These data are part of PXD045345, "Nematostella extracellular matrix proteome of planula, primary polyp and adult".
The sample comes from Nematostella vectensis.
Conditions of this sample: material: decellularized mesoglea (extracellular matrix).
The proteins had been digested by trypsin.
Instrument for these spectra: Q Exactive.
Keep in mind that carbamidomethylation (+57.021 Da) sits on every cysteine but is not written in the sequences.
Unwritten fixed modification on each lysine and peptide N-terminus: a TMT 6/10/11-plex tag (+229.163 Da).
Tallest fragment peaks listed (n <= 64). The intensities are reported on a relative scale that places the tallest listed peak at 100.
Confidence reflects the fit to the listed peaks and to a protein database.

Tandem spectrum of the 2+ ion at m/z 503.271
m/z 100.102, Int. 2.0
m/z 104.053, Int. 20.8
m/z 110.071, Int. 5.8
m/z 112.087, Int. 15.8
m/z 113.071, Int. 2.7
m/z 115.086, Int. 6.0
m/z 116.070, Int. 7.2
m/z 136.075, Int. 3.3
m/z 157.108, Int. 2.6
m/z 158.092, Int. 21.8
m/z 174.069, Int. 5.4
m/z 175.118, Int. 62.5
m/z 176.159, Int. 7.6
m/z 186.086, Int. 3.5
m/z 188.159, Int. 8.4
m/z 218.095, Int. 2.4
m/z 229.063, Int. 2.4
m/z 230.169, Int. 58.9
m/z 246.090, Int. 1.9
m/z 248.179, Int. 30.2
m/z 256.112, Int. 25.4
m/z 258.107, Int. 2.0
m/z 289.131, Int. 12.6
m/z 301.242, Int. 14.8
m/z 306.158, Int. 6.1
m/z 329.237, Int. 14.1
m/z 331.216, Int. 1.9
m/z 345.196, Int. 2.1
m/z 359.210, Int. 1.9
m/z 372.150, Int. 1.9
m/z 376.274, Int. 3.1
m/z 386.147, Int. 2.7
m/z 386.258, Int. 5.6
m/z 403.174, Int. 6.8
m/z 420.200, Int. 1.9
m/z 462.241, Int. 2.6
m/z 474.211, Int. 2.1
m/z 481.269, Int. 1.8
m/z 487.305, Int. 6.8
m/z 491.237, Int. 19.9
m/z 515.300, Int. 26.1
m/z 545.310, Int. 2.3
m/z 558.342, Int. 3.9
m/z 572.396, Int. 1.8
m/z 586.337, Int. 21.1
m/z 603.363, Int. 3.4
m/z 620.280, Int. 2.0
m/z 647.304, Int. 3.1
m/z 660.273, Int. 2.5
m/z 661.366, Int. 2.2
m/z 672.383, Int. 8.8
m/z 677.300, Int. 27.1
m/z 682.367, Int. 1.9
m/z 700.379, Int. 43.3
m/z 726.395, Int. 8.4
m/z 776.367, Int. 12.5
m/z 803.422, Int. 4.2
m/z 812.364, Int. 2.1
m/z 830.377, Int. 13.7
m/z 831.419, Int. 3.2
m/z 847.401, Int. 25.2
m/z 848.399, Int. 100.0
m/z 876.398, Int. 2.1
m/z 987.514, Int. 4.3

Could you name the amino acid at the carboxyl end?
The residue is arginine (R).

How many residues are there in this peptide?
The peptide is 7 residues long.

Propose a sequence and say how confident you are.
1. VGEANMR	very strong, 99%

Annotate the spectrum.
y1 +R = 175.118; y2 +M = 306.158; y3 +N = 420.200; y4 +A = 491.237; y5 +E = 620.280; y6 +G = 677.300; b1 +V = 329.237; b2 +G = 386.258; b3 +E = 515.300; b4 +A = 586.337; b5 +N = 700.379; b6 +M = 831.419; y1-H2O = 157.108; y1-NH3 = 158.092; y2-NH3 = 289.131; y3-NH3 = 403.174; y4-NH3 = 474.211; y6-NH3 = 660.273; b5-H2O = 682.367; a1 = 301.242; a3 = 487.305; a4 = 558.342; a5 = 672.383; a6 = 803.422; internal-AN = 186.086; internal-NM-CO = 218.095; internal-NM = 246.090; internal-GEA = 258.107; internal-GEAN = 372.150; imm(M) = 104.053; imm(R-NH3) = 112.087; intact tag = 230.169

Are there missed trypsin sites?
Missed sites: 0.

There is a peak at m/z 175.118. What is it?
The signal at m/z 175.118 is annotated y1: the last residue (R), charge 1+.